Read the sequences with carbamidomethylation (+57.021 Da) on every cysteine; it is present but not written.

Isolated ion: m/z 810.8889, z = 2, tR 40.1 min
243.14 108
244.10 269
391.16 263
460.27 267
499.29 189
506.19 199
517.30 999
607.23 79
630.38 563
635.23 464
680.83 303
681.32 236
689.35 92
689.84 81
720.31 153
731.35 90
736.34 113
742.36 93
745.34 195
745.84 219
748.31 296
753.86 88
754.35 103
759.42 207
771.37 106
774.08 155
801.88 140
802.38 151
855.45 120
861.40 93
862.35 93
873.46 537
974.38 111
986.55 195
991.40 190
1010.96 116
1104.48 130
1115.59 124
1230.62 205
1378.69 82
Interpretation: NEFDELNEIGKAEL
Assignment confidence: 99%
Modifications: none | Calculated monoisotopic mass: 1619.7679 Da | Precursor error: -2.9 ppm
Peaks accounted for:
243.14 y2-H2O
244.10 b2
391.16 b3
460.27 y4
499.29 y5-H2O
506.19 b4
517.30 y5
630.38 y6
635.23 b5
680.83 b12²⁺
689.35 y12²⁺
736.34 b13-H2O²⁺
745.34 b13²⁺
745.84 b13²⁺ M+1
748.31 b6
753.86 y13²⁺
759.42 y7
801.88 precursor-H2O²⁺
802.38 precursor-NH3²⁺
855.45 y8-H2O
862.35 b7
873.46 y8
974.38 b8-NH3
986.55 y9
991.40 b8
1104.48 b9
1115.59 y10
1230.62 y11

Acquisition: The sample is from Flavobacterium sp. F52. Sample conditions: strain: DSM2064 (UW101); material: whole cells; medium: minimal A medium with glucose. Digestion was done with trypsin. Run on Orbitrap Fusion.